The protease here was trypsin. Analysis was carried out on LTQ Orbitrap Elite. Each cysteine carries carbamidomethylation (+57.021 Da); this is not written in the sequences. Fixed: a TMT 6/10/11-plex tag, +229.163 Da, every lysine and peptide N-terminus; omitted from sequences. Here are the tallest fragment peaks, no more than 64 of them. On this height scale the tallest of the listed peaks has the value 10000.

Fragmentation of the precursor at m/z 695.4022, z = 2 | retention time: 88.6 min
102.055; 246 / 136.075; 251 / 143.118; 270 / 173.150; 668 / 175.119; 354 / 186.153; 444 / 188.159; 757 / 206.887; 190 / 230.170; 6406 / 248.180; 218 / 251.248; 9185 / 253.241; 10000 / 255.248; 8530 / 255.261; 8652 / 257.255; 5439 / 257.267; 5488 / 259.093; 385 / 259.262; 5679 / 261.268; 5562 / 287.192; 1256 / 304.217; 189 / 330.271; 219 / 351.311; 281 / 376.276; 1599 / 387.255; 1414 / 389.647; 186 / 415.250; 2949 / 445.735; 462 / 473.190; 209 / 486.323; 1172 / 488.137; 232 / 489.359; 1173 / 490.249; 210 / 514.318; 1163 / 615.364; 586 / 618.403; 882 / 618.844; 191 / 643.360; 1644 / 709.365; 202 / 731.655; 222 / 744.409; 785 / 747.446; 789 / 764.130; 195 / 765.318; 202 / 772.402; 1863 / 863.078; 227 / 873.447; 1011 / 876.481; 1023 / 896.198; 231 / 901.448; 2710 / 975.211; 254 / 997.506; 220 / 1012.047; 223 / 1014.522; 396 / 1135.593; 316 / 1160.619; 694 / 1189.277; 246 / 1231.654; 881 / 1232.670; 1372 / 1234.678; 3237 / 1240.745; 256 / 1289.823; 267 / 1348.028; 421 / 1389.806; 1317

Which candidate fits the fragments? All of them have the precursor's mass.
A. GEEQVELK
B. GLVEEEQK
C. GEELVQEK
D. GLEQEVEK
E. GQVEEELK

Option: E; peptide: GQVEEELK.

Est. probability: 0.99
Peak labels:
y1: 376.276
y2: 489.359
y3: 618.403
y4: 747.446
y5: 876.481
b1: 287.192
b2: 415.250
b3: 514.318
b4: 643.360
b5: 772.402
b6: 901.448
b7: 1014.522
b7-NH3: 997.506
a2: 387.255
a3: 486.323
a4: 615.364
a5: 744.409
a6: 873.447
parent: 1389.806
imm(E): 102.055
cleaved tag: 230.170